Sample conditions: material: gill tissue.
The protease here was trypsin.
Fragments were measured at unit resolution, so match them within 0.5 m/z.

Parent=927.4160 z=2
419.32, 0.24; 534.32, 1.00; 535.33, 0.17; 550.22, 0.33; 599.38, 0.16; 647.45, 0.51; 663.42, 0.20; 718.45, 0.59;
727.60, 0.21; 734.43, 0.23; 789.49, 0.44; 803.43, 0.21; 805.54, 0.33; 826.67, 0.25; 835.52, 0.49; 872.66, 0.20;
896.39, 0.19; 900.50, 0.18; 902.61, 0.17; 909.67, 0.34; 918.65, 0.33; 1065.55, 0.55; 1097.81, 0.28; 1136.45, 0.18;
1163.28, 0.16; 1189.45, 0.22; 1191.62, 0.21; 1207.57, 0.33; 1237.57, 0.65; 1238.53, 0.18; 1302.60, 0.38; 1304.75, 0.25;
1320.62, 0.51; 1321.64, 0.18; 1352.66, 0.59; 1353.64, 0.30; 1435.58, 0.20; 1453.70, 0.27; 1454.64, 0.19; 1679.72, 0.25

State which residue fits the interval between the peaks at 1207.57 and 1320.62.
The separation is 113.05, consistent with leucine or isoleucine (L/I) at residue mass 113.08.

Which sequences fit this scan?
{"ALSETDGDM(ox)EAAIDLMR": "firm"}

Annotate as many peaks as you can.
y3 419.32 | y4 534.32 | y4 isotope 535.33 | b6-H2O 599.38 | y5 647.45 | y6 718.45 | y13++ 727.60 | y7 789.49 | y15++ 835.52 | y8-H2O 900.50 | y9 1065.55 | b11 1136.45 | b12-H2O 1189.45 | b12 1207.57 | y11 1237.57 | y11 isotope 1238.53 | b13-H2O 1302.60 | b13 1320.62 | b13 isotope 1321.64 | y12 1352.66 | y12 isotope 1353.64 | b14 1435.58 | y13 1453.70 | y13 isotope 1454.64 | b16 1679.72

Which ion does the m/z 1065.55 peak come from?
mz=1065.55; ion=y9; description=the last 9 residues (MEAAIDLMR), charge 1+

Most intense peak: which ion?
The peak at m/z 534.32 is the ion y4, which here means the last 4 residues (DLMR), charge 1+.

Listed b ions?
b11, b12, b13, b14 and b16.

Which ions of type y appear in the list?
y3, y4, y5, y6, y7, y9, y11, y12, y13 and y15.